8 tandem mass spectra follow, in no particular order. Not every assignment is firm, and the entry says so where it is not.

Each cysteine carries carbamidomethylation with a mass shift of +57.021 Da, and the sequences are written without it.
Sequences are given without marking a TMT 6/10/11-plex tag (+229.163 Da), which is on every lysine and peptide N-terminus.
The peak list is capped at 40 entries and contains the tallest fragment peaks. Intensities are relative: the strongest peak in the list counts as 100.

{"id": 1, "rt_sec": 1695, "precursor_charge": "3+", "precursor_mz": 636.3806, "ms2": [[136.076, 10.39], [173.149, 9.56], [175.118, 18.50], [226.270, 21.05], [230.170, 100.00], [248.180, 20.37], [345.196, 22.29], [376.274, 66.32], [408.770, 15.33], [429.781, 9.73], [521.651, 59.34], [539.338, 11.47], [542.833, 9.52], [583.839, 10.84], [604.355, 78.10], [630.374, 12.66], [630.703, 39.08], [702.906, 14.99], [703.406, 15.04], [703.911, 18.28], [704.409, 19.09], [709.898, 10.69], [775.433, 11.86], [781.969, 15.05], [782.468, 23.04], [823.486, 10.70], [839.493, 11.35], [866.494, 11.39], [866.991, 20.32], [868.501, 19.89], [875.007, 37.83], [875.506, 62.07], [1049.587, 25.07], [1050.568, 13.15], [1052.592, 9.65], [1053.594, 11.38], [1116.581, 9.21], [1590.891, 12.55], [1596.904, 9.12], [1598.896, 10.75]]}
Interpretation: DKRPEGYNLK (98%)
Observed mass: 1906.120 Da
Peaks accounted for: imm(Y) (136.08), intact tag (230.17), b1 (345.20), y1 (376.27), b3²⁺ (429.78), y9³⁺ (521.65), b5²⁺ (542.83), precursor-H2O³⁺ (630.37), precursor-NH3³⁺ (630.70), b8²⁺ (709.90), y9²⁺ (781.97), y9²⁺ M+1 (782.47), y5 (823.49), y7 (1049.59)

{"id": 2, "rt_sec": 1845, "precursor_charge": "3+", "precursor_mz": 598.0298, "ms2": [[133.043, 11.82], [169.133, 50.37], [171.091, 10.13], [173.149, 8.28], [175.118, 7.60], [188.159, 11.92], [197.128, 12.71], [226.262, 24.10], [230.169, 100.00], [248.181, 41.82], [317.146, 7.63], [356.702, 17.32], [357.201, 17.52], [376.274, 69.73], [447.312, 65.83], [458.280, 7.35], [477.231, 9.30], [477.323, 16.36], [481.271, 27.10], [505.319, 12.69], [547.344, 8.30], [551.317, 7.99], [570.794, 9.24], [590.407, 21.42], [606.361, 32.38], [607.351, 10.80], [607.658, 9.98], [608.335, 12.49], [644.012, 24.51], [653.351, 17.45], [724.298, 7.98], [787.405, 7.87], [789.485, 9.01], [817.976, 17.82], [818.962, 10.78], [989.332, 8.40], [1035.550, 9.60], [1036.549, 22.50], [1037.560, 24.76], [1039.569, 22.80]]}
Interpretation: SGKDDTQIIK (60%); else something unlisted (40%)
Observed mass: 1791.068 Da
Peaks accounted for: intact tag (230.17), y1 (376.27), b5²⁺ (481.27)

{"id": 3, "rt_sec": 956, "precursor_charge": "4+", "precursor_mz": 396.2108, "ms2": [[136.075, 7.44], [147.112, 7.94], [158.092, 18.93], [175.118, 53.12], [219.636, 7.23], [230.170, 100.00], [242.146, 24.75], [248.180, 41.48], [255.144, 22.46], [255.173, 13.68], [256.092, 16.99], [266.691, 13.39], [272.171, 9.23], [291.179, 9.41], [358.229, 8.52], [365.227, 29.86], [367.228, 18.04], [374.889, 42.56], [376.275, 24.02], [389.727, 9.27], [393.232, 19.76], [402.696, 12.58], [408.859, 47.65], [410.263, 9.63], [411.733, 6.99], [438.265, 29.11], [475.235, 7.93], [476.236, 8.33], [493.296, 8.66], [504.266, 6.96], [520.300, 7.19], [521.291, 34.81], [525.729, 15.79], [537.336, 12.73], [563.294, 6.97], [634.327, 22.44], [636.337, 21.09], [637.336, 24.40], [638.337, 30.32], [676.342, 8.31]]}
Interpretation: RCEEMDRK (90%)
Observed mass: 1580.814 Da
Peaks accounted for: intact tag (230.17), y2²⁺ (266.69), y1 (376.28), y4²⁺ (389.73), b4²⁺ (402.70), b6²⁺ (525.73)

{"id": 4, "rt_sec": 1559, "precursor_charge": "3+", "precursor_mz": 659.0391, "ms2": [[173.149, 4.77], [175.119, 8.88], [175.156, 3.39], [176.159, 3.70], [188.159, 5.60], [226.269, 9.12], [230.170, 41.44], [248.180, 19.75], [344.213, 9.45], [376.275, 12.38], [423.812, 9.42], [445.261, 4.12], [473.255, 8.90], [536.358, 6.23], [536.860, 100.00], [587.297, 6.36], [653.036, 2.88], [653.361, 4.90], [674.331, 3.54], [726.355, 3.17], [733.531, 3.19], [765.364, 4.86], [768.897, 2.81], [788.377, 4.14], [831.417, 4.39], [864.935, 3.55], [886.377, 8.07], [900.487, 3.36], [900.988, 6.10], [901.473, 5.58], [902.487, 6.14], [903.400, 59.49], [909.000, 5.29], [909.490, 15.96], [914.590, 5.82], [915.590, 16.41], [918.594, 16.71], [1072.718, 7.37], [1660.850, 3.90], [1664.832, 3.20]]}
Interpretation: NENSNDPELKK (99%)
Observed mass: 1974.095 Da
Peaks accounted for: intact tag (230.17), b1 (344.21), y1 (376.28), y3²⁺ (423.81), a2 (445.26), b2 (473.26), y5²⁺ (536.86), b3 (587.30), precursor-H2O³⁺ (653.04), precursor-NH3³⁺ (653.36), b4 (674.33), y2 (733.53), b5 (788.38), b6-NH3 (886.38), b6 (903.40), y5 (1072.72)

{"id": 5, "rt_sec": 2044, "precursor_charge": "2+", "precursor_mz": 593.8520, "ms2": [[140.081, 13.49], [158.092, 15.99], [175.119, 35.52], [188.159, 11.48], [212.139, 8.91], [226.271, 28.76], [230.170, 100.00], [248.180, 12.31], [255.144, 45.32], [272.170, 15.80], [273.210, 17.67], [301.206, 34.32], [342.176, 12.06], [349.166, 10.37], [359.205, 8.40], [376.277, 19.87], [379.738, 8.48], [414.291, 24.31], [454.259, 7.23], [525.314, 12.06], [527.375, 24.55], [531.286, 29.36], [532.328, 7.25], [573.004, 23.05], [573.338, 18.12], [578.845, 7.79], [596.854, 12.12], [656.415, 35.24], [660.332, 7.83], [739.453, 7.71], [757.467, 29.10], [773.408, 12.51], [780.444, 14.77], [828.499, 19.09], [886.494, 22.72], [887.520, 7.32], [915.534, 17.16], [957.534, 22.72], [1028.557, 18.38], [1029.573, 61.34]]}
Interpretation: ALLETASPR (99%)
Observed mass: 1185.689 Da
Peaks accounted for: y1-NH3 (158.09), y1 (175.12), intact tag (230.17), y2-NH3 (255.14), y2 (272.17), a1 (273.21), b1 (301.21), y3-NH3 (342.18), y3 (359.21), b2 (414.29), b3 (527.38), y5 (531.29), b4 (656.42), y6 (660.33), b5-H2O (739.45), b5 (757.47), y7 (773.41), b6 (828.50), y8 (886.49), b7 (915.53)

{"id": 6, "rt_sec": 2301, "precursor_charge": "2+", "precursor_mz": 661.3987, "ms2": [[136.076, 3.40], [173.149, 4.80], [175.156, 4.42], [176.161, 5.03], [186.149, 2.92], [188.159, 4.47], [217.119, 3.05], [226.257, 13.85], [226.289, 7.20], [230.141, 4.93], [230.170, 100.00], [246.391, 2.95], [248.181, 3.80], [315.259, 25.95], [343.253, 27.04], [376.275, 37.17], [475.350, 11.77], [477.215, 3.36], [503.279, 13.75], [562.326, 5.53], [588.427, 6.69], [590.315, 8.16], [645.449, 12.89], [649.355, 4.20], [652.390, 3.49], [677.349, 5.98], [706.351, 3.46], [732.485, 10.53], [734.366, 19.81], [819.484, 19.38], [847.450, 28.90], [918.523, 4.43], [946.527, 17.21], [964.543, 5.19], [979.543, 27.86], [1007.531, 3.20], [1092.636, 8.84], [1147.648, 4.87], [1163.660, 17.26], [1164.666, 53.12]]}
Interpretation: ICSSGLVK (99%)
Observed mass: 1320.783 Da
Peaks accounted for: intact tag (230.17), a1 (315.26), b1 (343.25), y1 (376.28), y2 (475.35), b2 (503.28), a3 (562.33), y3 (588.43), b3 (590.32), y4 (645.45), a4 (649.36), precursor-H2O²⁺ (652.39), b4 (677.35), y5 (732.49), b5 (734.37), b6 (847.45), a7 (918.52), b7 (946.53), y7 (979.54)

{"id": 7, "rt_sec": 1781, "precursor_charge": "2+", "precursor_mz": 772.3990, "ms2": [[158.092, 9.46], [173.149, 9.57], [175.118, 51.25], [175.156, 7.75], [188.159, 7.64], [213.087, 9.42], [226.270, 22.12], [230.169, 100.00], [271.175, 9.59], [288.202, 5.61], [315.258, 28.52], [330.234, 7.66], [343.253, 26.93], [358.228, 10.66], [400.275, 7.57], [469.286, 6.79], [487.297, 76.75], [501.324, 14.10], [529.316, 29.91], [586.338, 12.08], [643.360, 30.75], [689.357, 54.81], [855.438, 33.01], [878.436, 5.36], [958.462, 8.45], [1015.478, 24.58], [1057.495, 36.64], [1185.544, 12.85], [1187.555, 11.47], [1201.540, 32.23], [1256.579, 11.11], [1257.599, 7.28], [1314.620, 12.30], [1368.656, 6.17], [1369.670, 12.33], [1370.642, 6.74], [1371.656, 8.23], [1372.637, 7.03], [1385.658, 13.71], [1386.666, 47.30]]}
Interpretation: LGEGGPDSDQAIR (99%)
Observed mass: 1542.783 Da
Peaks accounted for: y1-NH3 (158.09), y1 (175.12), int. PD (213.09), intact tag (230.17), y2-NH3 (271.18), y2 (288.20), a1 (315.26), b1 (343.25), b2 (400.28), y4-H2O (469.29), y4 (487.30), a3 (501.32), b3 (529.32), b4 (586.34), b5 (643.36), y6 (689.36), b7 (855.44), y9 (958.46), y10 (1015.48), b9 (1057.50), b10 (1185.54), y12 (1201.54), b12 (1369.67)

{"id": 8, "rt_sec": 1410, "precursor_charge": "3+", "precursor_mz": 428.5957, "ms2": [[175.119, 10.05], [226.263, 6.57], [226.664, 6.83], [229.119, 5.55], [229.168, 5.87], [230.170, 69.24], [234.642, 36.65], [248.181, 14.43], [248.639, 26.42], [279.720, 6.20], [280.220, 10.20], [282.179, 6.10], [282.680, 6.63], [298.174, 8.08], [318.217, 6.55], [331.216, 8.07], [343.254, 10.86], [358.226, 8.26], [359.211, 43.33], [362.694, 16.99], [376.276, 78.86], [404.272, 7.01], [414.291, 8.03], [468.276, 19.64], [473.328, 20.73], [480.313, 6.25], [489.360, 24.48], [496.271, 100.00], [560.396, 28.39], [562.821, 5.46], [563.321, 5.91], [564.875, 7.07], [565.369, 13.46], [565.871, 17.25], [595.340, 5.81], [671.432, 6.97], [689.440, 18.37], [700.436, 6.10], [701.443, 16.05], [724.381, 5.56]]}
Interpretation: EHVEAIK (99%)
Observed mass: 1282.765 Da
Peaks accounted for: int. VE (229.12), intact tag (230.17), b2²⁺ (248.64), b3²⁺ (298.17), a1 (331.22), b1 (359.21), b4²⁺ (362.69), y1 (376.28), a2 (468.28), y2 (489.36), b2 (496.27), y3 (560.40), b3 (595.34), y4-H2O (671.43), y4 (689.44), b4 (724.38)

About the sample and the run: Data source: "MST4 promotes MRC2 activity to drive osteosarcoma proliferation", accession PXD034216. Sampled organism(s): Homo sapiens. For digestion, trypsin was used. Setup: Orbitrap Fusion, HCD.